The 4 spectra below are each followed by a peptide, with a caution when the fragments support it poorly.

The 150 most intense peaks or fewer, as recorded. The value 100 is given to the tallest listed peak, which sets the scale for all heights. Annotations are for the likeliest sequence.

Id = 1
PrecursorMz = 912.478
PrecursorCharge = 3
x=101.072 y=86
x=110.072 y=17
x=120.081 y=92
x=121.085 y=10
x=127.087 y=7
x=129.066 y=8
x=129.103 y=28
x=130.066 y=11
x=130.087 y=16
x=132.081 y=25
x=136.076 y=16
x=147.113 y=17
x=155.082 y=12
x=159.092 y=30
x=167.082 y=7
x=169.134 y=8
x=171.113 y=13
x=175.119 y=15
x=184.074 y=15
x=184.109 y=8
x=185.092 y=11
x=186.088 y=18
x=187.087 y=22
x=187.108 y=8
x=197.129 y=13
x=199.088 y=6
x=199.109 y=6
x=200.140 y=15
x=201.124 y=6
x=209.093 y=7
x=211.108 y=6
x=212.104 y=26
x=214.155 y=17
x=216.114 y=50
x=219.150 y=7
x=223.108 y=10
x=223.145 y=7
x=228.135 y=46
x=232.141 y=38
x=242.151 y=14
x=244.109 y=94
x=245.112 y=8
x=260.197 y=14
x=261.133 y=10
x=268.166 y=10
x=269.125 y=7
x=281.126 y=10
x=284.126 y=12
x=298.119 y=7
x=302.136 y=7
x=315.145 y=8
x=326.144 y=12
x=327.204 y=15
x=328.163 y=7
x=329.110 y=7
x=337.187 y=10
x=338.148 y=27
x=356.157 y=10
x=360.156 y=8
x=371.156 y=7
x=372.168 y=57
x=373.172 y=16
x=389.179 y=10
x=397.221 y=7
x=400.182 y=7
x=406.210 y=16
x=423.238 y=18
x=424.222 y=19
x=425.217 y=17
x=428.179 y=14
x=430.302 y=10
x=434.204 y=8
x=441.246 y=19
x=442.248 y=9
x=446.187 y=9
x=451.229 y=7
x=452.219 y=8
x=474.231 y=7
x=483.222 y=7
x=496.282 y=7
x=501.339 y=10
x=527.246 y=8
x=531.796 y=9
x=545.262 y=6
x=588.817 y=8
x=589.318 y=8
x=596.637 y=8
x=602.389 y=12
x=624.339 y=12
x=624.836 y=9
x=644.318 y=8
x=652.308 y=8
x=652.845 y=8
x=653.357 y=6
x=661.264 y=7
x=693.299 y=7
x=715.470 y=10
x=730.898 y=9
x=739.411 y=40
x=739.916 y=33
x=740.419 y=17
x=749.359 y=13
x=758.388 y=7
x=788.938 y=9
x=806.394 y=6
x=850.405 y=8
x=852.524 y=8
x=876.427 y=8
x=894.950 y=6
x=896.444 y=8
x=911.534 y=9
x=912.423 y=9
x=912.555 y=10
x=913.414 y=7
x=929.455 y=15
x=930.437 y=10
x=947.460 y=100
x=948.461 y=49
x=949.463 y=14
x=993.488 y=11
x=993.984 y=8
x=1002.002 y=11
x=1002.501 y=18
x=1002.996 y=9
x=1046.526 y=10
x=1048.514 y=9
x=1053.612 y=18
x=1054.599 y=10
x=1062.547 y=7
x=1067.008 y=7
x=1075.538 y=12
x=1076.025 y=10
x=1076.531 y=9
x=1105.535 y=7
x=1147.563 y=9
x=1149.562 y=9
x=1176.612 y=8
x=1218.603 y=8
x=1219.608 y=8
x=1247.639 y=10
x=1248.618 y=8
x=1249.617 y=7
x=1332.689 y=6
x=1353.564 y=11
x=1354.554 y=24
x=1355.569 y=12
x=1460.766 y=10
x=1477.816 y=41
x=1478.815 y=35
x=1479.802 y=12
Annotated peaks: 101.072: imm(Q), 110.072: imm(H), 129.103: y1-H2O, 130.087: y1-NH3, 147.113: y1, 159.092: imm(W), 216.114: a2, 242.151: int(AGL), 244.109: b2, 245.112: b2 isotope, 260.197: y2, 284.126: int(DSV-H2O), 302.136: int(DSV), 326.144: int(PNN), 327.204: int(VVQ), 328.163: int(NNV), 372.168: b3, 373.172: int(LGSD), 423.238: int(HLTA), 425.217: int(VPNN), 430.302: y4, 501.339: y5, 602.389: y6, 715.470: y7, 730.898: y14-NH3(2+), 739.411: y14(2+), 739.916: y14(2+) isotope, 740.419: y14(2+) 2nd isotope, 788.938: y15(2+), 852.524: y8, 930.437: b9, 1053.612: y10, 1460.766: y14-NH3, 1477.816: y14, 1478.815: y14 isotope
Call: GWQLGSDSVVQVPNNVSNHLTAGLLK at M+2 - 55% / GWQLGSDSVVQ[Deamidated]VPNNVSNHLTAGLLK at M+1 - 40%
Either deamidation, or the instrument picked a heavier isotope.

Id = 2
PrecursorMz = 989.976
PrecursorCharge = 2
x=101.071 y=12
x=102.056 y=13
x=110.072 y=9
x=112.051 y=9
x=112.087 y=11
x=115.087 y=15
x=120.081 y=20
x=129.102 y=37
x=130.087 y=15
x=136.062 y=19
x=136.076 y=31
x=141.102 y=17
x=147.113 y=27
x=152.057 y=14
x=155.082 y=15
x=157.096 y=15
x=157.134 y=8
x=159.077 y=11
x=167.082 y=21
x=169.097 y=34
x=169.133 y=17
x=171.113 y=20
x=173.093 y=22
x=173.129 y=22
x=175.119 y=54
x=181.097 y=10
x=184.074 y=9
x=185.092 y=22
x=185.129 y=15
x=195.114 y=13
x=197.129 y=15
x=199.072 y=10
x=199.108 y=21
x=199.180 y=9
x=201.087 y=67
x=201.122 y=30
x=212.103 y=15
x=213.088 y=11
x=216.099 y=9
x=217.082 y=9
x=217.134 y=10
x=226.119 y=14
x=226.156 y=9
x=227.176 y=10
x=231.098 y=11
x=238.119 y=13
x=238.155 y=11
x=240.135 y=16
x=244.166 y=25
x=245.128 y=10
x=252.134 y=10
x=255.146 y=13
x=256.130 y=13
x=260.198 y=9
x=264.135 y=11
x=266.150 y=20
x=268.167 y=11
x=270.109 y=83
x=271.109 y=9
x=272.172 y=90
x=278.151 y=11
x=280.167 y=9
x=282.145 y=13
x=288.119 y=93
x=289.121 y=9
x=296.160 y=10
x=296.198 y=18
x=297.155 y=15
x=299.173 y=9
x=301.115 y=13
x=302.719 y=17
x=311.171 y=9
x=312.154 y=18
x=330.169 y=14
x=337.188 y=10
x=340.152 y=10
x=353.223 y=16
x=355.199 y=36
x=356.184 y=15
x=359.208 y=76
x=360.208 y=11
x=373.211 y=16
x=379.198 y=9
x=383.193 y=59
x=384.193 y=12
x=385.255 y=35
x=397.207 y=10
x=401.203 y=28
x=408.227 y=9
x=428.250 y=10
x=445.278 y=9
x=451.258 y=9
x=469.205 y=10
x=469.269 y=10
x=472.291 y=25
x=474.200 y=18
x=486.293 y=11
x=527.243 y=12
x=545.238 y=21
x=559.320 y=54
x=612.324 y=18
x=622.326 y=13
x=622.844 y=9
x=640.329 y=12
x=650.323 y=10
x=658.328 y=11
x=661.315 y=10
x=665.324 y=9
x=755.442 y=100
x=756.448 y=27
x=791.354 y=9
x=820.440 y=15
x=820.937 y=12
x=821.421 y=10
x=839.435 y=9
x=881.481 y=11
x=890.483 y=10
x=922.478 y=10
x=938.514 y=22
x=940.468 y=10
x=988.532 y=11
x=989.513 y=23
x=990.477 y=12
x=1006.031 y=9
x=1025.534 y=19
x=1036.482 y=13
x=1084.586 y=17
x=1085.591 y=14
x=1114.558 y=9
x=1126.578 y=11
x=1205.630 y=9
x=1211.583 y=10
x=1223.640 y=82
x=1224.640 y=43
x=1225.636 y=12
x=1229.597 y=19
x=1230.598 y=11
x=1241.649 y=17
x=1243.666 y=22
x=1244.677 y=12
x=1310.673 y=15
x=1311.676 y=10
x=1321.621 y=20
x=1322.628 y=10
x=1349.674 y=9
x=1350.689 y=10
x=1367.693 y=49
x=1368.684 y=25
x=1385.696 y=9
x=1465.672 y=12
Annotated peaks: 102.056: imm(E), 112.087: imm(R-NH3), 157.096: int(SP-CO), 167.082: int(SP-H2O), 169.133: int(PV-CO), 171.113: int(LG), 173.093: a2, 173.129: int(SL-CO), 175.119: y1, 181.097: int(PT-H2O), 185.092: int(SP), 197.129: int(PV), 199.072: int(ES-H2O), 199.108: int(PT), 199.180: int(LL-CO), 201.087: b2, 201.122: int(SL), 217.082: int(ES), 227.176: int(LL), 255.146: y2-NH3, 270.109: b3-H2O, 272.172: y2, 288.119: b3, 289.121: b3 isotope, 312.154: int(ESL-H2O), 330.169: int(ESL), 355.199: int(LGSP), 359.208: y3, 360.208: y3 isotope, 373.211: a4, 383.193: b4-H2O, 384.193: b4-H2O isotope, 401.203: b4, 472.291: y4, 559.320: y5, 612.324: y13-H3PO4(2+), 640.329: b7-H2O, 661.315: y13(2+), 755.442: y7, 756.448: y7 isotope, 881.481: y9-H3PO4, 938.514: y10-H3PO4, 1025.534: y11-H3PO4, 1036.482: y10, 1126.578: y12-H3PO4, 1223.640: y13-H3PO4, 1224.640: y13-H3PO4 isotope, 1225.636: y13-H3PO4 2nd isotope, 1310.673: y14-H3PO4, 1311.676: y14-H3PO4 isotope, 1321.621: y13, 1322.628: y13 isotope, 1367.693: y15-H3PO4, 1465.672: y15
Call: AESLLGSPTSGGS[Phospho]PVSLSPR - 99%

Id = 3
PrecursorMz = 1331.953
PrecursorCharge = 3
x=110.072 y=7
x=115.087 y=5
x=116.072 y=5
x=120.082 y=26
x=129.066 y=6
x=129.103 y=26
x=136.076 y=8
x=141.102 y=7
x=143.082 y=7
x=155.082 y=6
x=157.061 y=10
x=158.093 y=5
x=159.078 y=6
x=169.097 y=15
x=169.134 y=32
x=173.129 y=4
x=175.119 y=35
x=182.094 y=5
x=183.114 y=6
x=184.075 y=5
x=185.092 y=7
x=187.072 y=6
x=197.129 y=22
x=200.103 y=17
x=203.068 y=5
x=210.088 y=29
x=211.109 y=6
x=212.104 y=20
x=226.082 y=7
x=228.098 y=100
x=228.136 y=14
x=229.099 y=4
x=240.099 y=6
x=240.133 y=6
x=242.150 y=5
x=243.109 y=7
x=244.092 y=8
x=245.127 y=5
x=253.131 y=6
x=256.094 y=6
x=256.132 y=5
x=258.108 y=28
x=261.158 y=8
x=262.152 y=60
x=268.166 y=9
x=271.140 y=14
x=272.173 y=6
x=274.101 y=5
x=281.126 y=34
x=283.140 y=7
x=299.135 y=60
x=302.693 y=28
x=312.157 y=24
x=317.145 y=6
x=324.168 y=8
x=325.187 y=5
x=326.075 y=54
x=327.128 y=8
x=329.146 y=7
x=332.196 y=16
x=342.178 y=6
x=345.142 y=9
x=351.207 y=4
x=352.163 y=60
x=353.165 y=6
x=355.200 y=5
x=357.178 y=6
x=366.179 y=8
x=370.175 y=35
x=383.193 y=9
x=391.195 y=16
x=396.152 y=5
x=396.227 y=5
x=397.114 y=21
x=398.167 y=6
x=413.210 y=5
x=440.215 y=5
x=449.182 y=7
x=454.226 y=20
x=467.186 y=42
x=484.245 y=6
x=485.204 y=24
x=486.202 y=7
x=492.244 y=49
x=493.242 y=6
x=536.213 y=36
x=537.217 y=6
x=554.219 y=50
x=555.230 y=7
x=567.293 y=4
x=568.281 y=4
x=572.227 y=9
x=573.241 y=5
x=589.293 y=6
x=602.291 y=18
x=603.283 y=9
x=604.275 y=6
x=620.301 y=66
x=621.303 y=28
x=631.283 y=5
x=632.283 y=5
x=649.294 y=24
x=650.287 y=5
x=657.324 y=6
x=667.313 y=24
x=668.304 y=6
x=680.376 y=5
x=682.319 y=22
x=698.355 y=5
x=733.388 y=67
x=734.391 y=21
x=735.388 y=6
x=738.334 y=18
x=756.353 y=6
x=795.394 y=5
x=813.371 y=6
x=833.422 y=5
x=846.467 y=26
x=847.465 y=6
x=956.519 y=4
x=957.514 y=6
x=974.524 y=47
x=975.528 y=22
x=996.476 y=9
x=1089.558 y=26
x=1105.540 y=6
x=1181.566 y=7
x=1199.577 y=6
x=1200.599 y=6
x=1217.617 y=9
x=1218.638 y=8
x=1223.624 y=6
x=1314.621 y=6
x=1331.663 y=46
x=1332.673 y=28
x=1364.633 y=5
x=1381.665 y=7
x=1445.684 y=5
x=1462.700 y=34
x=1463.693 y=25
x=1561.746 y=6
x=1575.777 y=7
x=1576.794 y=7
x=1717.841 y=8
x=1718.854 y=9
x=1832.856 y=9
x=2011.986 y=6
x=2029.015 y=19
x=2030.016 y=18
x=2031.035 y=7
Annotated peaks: 110.072: imm(H), 115.087: int(AA-CO), 143.082: int(AA), 157.061: b2-H3PO4, 158.093: y1-NH3, 159.078: int(SA), 169.134: int(PV-CO), 175.119: y1, 187.072: int(AD), 197.129: int(PV), 203.068: int(DS), 228.098: b3-H3PO4, 228.136: int(NI), 229.099: b3-H3PO4 isotope, 242.150: int(QI), 243.109: int(NQ), 244.092: int(QD), 245.127: y2-NH3, 258.108: int(AAD), 262.152: y2, 299.135: b4-H3PO4, 312.157: int(DPV), 317.145: int(NTT), 326.075: b3, 329.146: int(AAAD), 342.178: int(NIN), 345.142: int(AADS), 357.178: int(DQI), 366.179: int(HLD), 370.175: b5-H3PO4, 383.193: int(PVDA), 391.195: y3, 397.114: b4, 485.204: b6-H3PO4, 492.244: y4, 572.227: b7-H3PO4, 602.291: y5-H2O, 603.283: y5-NH3, 620.301: y5, 621.303: y5 isotope, 657.324: y11-H2O(2+), 733.388: y6, 734.391: y6 isotope, 735.388: y6 2nd isotope, 756.353: b9-H3PO4, 846.467: y7, 847.465: y7 isotope, 956.519: y8-H2O, 957.514: y8-NH3, 974.524: y8, 975.528: y8 isotope, 1089.558: y9, 1200.599: y10-NH3, 1217.617: y10, 1314.621: y11-NH3, 1445.684: y12-NH3, 1462.700: y12, 1463.693: y12 isotope, 1575.777: y13, 1576.794: y13 isotope, 1717.841: y15, 1718.854: y15 isotope, 2011.986: y18-NH3, 2029.015: y18, 2030.016: y18 isotope, 2031.035: y18 2nd isotope
Call: S[Phospho]SAAADSIANSNINTTHLDPVDAAIMNQDQIIQTESR at M+2 - 50% / SS[Phospho]AAADSIANSNINTTHLDPVDAAIMNQDQIIQTESR at M+2 - 40%
Too few site-determining ions to place the modification firmly.

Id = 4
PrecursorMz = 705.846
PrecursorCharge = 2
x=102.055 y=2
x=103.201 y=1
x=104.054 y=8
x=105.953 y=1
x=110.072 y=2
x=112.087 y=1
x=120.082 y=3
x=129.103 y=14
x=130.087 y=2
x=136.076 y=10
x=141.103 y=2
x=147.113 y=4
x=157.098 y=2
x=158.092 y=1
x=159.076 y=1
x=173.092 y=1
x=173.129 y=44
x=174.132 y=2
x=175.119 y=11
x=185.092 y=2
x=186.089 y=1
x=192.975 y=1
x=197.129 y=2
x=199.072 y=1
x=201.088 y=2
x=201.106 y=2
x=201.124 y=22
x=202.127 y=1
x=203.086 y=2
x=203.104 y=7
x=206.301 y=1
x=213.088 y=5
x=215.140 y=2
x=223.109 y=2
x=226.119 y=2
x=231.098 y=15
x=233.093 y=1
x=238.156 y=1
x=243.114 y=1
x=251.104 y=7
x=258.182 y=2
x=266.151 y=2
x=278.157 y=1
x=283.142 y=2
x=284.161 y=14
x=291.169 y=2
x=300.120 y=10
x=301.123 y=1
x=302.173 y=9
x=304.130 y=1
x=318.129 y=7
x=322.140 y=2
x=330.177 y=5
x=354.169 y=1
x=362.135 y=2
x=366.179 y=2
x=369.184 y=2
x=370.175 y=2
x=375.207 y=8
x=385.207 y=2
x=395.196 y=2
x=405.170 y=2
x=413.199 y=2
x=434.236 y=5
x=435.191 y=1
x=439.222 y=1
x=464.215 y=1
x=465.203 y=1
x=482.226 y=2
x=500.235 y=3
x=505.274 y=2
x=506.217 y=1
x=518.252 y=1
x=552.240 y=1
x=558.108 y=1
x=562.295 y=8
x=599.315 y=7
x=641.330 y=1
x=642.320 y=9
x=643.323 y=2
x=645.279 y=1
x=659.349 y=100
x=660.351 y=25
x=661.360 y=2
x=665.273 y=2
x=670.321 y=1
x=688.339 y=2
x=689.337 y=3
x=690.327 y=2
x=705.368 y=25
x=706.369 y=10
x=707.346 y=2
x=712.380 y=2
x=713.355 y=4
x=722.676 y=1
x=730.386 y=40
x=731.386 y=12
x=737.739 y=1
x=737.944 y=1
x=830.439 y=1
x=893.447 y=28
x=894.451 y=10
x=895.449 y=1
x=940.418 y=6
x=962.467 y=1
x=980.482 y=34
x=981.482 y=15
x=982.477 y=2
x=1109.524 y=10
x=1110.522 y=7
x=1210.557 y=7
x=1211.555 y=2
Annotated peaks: 102.055: imm(E), 112.087: imm(R-NH3), 136.076: imm(Y), 158.092: y1-NH3, 159.076: int(GT), 173.129: a2, 174.132: a2 isotope, 175.119: y1, 185.092: int(TT-H2O), 186.089: int(GAG), 197.129: int(LT-H2O), 201.124: b2, 202.127: b2 isotope, 203.104: int(TT), 213.088: int(TE-H2O), 215.140: int(LT), 223.109: int(SY-CO), 226.119: int(APG), 231.098: int(TE), 233.093: int(SY-H2O), 251.104: int(SY), 283.142: int(PGAG), 284.161: b3-H2O, 300.120: int(TES-H2O), 301.123: int(TES-H2O) isotope, 302.173: b3, 304.130: int(SYA-H2O), 318.129: int(TES), 322.140: int(SYA), 330.177: y7(2+), 434.236: y4, 482.226: y10-NH3(2+), 500.235: b5-H2O, 505.274: y5, 518.252: b5, 562.295: y6, 642.320: y7-NH3, 643.323: y7-NH3 isotope, 659.349: y7, 660.351: y7 isotope, 661.360: y7 2nd isotope, 712.380: y8-H2O, 713.355: y8-NH3, 730.386: y8, 731.386: y8 isotope, 893.447: y9, 894.451: y9 isotope, 895.449: y9 2nd isotope, 962.467: y10-H2O, 980.482: y10, 981.482: y10 isotope, 982.477: y10 2nd isotope, 1109.524: y11, 1110.522: y11 isotope
Call: SLTESYAPGAGTTR - 99%

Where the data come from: Derived from Neurospora crassa. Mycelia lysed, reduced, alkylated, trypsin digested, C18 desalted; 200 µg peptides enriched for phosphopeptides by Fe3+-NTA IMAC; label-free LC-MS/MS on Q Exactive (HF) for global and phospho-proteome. The protease used was trypsin.